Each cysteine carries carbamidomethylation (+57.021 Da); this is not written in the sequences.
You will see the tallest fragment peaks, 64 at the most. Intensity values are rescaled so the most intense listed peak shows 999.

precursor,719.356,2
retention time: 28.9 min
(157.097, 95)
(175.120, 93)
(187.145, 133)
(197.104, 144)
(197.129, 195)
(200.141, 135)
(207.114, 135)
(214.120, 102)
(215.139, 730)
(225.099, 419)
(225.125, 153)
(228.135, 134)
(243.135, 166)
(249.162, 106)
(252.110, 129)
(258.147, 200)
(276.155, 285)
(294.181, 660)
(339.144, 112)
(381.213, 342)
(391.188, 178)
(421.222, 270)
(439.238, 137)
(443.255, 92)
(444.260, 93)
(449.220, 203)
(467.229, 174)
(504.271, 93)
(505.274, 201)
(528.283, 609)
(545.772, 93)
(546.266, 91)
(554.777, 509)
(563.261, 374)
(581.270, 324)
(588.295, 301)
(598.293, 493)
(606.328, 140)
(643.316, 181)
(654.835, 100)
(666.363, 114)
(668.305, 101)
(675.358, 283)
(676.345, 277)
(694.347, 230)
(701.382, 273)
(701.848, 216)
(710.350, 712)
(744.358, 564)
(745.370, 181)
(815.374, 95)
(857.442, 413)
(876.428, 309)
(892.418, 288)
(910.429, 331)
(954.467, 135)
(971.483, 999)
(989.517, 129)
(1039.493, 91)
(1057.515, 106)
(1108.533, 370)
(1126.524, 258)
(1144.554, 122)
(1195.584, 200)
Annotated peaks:
ion	m/z
y2 +FK	294.181
y3 +S	381.213
y4 +F	528.283
y5 +D	643.316
y6 +T	744.358
y7 +I	857.442
y8 +N	971.483
y9 +H	1108.533
y9++	554.777
y10 +S	1195.584
y10++	598.293
y11++ +L	654.835
b2 +EL	243.135
b4 +SH	467.229
b5 +N	581.270
b6 +I	694.347
b8 +TD	910.429
b9 +F	1057.515
y8-NH3	954.467
y9-H2O++	545.772
y9-NH3++	546.266
b2-H2O	225.125
b4-H2O	449.220
b5-H2O	563.261
b6-H2O	676.345
b8-H2O	892.418
b9-H2O	1039.493
b10-H2O	1126.524
a2	215.139
a6	666.363
precursor-H2O++	710.350
int SH-CO	197.104
int NI-CO	200.141
int SH	225.099
int NI	228.135
int HN	252.110
int SHN	339.144
Leading candidate: ELSHNITDFSFK
Reliability: secure
Intensity explained: 71%; Cleavages seen: 10 of 11; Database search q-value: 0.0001; Measured neutral mass: 1436.697 Da; Order not fixed by the main ion series: F11-K12

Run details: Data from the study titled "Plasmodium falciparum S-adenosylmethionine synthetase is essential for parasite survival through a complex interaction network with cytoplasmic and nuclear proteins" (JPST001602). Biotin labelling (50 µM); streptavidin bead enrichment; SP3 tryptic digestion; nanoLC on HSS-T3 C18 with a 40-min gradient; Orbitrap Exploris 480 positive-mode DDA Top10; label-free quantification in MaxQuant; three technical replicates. Sample conditions: organism: Plasmodium falciparum; strain: NF54; extract: streptavidin pull-down of biotinylated proteins; method: nanoLC-MS/MS Orbitrap Exploris 480 DDA positive mode. Proteins were digested with trypsin. Which fragmentation method? HCD.